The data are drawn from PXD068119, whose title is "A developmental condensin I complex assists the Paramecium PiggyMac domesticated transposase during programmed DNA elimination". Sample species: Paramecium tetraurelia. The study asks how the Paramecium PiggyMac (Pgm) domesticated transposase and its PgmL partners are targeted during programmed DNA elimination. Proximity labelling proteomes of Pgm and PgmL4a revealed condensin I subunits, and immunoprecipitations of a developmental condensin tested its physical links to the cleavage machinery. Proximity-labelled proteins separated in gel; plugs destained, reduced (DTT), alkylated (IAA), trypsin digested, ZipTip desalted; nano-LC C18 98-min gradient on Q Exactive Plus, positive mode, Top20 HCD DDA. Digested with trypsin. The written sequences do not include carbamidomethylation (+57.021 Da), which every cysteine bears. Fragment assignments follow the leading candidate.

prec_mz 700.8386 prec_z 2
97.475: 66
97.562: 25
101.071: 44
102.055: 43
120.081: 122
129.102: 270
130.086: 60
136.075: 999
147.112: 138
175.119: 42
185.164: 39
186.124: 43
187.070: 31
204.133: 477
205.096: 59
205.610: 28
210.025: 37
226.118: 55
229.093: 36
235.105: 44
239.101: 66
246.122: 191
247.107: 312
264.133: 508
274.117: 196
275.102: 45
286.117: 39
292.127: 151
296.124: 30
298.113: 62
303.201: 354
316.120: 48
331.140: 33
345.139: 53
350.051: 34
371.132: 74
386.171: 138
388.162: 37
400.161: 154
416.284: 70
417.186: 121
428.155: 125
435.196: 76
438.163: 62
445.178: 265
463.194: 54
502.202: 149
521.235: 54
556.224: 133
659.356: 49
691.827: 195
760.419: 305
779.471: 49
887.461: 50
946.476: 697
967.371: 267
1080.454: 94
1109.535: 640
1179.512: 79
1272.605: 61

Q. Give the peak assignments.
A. y1 +K = 147.112; y2 +G = 204.133; y3 +V = 303.201; y4 +I = 416.284; y7 +TNE = 760.419; y9 +GE = 946.476; y10 +Y = 1109.535; y11 +Y = 1272.605; b2 +QY = 292.127; y1-H2O = 129.102; y1-NH3 = 130.086; y2-H2O = 186.124; b2-H2O = 274.117; b2-NH3 = 275.102; b3-NH3 = 438.163; b8-H2O = 967.371; b9-H2O = 1080.454; a1 = 101.071; a2 = 264.133; parent-H2O^2 = 691.827; internal-GE = 187.070; internal-ETN = 345.139; immonium E = 102.055; immonium Y = 136.075

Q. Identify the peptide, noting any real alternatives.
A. QYYGETNEIVGK, almost certain, 99%

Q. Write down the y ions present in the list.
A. y1, y2, y3, y4, y7, y9, y10 and y11.